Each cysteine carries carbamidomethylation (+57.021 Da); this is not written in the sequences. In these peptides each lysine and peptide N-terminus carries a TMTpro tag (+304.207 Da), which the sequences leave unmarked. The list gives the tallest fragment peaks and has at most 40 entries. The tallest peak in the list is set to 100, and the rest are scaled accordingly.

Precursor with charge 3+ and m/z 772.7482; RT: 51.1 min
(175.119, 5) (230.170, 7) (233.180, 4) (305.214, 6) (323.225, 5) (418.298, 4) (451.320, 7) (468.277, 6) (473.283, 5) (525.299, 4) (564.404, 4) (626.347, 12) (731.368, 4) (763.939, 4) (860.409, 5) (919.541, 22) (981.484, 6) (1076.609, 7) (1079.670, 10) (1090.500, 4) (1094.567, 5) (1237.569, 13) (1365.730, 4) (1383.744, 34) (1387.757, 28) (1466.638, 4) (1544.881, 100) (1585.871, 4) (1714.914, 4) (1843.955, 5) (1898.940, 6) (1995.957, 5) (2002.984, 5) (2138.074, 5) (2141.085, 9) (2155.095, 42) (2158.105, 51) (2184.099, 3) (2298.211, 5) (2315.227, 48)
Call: IKNDFTEEEEAQVR
Confidence in the match: 90%
Other contenders: none
Modified residues: only the fixed ones | Molecular formula: C88[13C]14H164N22[15N]4O34 | Theoretical neutral mass: 2315.2254 Da | Error: -1.1 ppm | Matched intensity: 15% | Protein match: S-phase kinase-associated protein 1 (Skp1, Q6PEC4) | Position in protein: 141-154
Ions assigned: 175.12: y1; 473.28: y4; 731.37: y6; 860.41: y7; 1090.50: y9; 1237.57: y10; 1466.64: y12; 1898.94: y13; 418.30: b1; 1079.67: b4; 1585.87: b8; 1714.91: b9; 1843.96: b10; 305.21: whole tag

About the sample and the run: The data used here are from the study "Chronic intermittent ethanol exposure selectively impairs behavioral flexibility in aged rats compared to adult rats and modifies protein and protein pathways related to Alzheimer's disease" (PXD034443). The origin of the sample is Rattus norvegicus. Proteolytic enzyme: trypsin. Acquired on Q Exactive HF.